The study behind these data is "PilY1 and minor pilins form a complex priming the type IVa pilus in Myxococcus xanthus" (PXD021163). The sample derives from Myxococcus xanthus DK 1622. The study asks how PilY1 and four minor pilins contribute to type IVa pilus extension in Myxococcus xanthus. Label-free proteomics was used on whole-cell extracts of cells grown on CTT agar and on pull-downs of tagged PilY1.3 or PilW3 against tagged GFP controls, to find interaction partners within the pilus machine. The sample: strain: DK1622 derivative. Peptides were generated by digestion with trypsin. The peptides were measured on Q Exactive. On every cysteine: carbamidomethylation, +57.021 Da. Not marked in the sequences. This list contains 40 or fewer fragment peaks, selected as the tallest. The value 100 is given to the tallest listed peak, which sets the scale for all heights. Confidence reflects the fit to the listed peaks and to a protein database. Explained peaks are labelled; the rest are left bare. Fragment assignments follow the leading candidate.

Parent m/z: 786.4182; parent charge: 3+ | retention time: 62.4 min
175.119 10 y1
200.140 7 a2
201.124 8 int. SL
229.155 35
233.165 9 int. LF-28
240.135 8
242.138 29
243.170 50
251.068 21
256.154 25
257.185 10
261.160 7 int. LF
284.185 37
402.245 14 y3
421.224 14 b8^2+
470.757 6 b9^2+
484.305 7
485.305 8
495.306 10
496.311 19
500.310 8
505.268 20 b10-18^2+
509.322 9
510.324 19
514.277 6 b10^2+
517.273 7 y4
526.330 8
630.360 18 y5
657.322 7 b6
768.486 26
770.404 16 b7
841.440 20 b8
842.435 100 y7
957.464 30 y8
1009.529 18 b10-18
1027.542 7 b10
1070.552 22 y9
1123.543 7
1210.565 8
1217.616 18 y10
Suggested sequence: NLKDGEIAVSLFIDPDLDQVR, secure
Modified residues: none; Molecular formula: C104H169N27O35; Calculated monoisotopic mass: 2356.2274 Da; Backbone bonds with an ion: 13 of 20; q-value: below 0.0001; Protein match: Pyridoxine 5'-phosphate synthase (pdxJ, Q1D499); Organism: Myxococcus xanthus; Stretches of unproven order: N1-E6, P15-D16, Q19-V20